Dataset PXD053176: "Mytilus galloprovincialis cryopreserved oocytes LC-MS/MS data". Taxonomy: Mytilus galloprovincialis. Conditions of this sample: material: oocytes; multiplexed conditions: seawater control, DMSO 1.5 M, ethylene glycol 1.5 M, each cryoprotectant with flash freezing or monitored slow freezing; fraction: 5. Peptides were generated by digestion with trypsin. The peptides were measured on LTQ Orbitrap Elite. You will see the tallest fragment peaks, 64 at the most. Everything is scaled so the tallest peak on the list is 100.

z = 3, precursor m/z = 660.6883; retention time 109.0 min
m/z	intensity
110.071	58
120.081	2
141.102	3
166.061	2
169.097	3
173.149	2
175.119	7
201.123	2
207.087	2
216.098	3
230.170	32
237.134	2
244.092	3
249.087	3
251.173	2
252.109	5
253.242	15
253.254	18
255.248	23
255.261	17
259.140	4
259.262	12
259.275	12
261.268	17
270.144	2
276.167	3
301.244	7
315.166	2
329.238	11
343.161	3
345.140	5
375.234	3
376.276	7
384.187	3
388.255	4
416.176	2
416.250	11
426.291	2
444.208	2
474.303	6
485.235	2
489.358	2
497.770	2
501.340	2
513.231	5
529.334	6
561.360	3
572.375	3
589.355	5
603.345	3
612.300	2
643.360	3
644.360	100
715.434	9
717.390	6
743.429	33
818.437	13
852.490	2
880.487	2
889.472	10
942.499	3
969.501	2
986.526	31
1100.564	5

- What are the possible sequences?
  [+229.1629]-WIDVHNPATNEVVTR
Match probability: 0.99

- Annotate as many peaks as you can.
  644.360 b3+ | 110.071 Imm-H | 743.429 b4+ | 230.170 cleaved tag | 986.526 y9+ | 818.437 y7+ | 416.250 b1+ | 889.472 y8+ | 715.434 a4+ | 175.119 y1+ | 717.390 y6+ | 529.334 b2+ | 474.303 y4+ | 513.231 internal-PATNE | 252.109 internal-HN | 345.140 internal-TNE | 1100.564 y10+ | 259.140 y2-NH3+ | 388.255 a1+ | 375.234 y3+ | 216.098 internal-TN | 169.097 internal-PA | 603.345 y5+ | 276.167 y2+ | 244.092 internal-NE | 343.161 internal-NEV | 141.102 internal-PA-CO | 384.187 internal-NPAT | 612.300 internal-PATNEV | 237.134 internal-VH | 497.770 b6++ | 969.501 y9-NH3+ | 852.490 a5+ | 270.144 internal-PAT | 501.340 a2+ | 416.176 internal-ATNE | 444.208 internal-TNEV | 880.487 b5+ | 201.123 internal-VT

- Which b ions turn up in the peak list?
  b1, b2, b3, b4, b5 and b6.

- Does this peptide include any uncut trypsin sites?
  There are none.

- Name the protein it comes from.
  Aldehyde dehydrogenase domain-containing protein (MGAL_10B070901, A0A8B6EUV2), residues 48 to 62.